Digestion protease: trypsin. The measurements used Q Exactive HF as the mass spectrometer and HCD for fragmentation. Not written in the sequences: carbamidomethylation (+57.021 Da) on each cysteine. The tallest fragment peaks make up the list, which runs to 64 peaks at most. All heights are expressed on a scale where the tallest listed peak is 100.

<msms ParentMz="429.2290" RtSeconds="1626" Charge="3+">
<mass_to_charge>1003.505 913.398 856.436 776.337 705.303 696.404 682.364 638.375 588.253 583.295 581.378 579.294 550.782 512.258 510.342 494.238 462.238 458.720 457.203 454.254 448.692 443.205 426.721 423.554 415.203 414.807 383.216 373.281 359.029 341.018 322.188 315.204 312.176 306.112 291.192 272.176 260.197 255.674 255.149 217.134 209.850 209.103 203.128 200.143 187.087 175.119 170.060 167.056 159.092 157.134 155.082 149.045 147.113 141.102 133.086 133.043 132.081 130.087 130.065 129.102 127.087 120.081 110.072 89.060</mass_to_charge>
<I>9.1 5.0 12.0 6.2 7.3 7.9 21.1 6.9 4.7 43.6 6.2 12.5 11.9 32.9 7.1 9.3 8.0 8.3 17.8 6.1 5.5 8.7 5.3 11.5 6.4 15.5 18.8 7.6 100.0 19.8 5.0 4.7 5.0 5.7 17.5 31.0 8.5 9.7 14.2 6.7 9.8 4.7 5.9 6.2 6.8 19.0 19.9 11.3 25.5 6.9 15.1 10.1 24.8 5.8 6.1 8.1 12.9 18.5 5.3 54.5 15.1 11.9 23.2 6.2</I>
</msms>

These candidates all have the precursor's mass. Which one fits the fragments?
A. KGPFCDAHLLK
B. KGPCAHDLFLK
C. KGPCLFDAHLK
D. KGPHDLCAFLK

A - KGPFCDAHLLK.

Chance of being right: 0.99
Annotated peaks: 110.072 -> imm. H, 120.081 -> imm. F, 129.102 -> y1-H2O, 130.087 -> y1-NH3, 133.043 -> imm. C(cam), 133.086 -> b3-H2O^2+, 147.113 -> y1, 255.674 -> y4^2+, 260.197 -> y2, 291.192 -> y5^2+, 322.188 -> int(AHL), 373.281 -> y3, 423.554 -> parent-NH3^3+, 448.692 -> b8-NH3^2+, 457.203 -> b8^2+, 510.342 -> y4, 550.782 -> y9^2+, 579.294 -> y10^2+, 581.378 -> y5, 696.404 -> y6, 705.303 -> b6, 776.337 -> b7, 856.436 -> y7, 913.398 -> b8, 1003.505 -> y8
Likely co-fragmented peptide: WIASM(ox)VAEAHR/3 at m/z 429.55, with 175.119 -> y1, 312.176 -> y2, 383.216 -> y3, 512.258 -> y4, 583.295 -> y5, 682.364 -> y6